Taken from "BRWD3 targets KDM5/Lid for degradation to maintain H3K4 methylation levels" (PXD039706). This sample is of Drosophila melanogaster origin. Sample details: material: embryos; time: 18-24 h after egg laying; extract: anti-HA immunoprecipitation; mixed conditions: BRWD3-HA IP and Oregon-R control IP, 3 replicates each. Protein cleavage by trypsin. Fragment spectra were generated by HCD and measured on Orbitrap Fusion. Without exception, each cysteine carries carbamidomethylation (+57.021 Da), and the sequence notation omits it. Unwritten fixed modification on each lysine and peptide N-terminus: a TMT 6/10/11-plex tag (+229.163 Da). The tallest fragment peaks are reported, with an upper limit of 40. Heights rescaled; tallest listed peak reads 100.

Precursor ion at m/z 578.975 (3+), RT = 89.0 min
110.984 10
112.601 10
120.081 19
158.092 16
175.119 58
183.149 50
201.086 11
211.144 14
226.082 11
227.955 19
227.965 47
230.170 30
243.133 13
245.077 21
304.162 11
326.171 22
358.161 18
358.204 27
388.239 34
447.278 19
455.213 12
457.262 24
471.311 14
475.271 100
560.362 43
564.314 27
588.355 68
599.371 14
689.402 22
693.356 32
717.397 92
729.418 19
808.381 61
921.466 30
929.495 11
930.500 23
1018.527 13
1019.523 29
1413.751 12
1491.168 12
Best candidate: ASSLEPLDELFER (confidence 99%)
Modifications: only the fixed ones | Molecular formula: C74[13C]4H124N17[15N]O26 | Matched intensity: 77% | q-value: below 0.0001 | Neutral mass: 1733.903 Da | Order not shown by the fragments: A1-S2, L10-F11
Peak annotations: 475.271 (b3) | 717.397 (b5) | 588.355 (b4) | 808.381 (y6) | 175.119 (y1) | 183.149 (int PL-CO) | 560.362 (a4) | 388.239 (b2) | 693.356 (y5) | 921.466 (y7) | 230.170 (intact tag) | 564.314 (y4) | 457.262 (b3-H2O) | 326.171 (int PLD) | 689.402 (a5) | 245.077 (int DE) | 447.278 (a3) | 120.081 (F immonium) | 358.161 (int LDE) | 158.092 (y1-NH3) | 211.144 (int PL) | 243.133 (int LE) | 1018.527 (y8) | 455.213 (int EPLD) | 1413.751 (b11-H2O) | 304.162 (y2)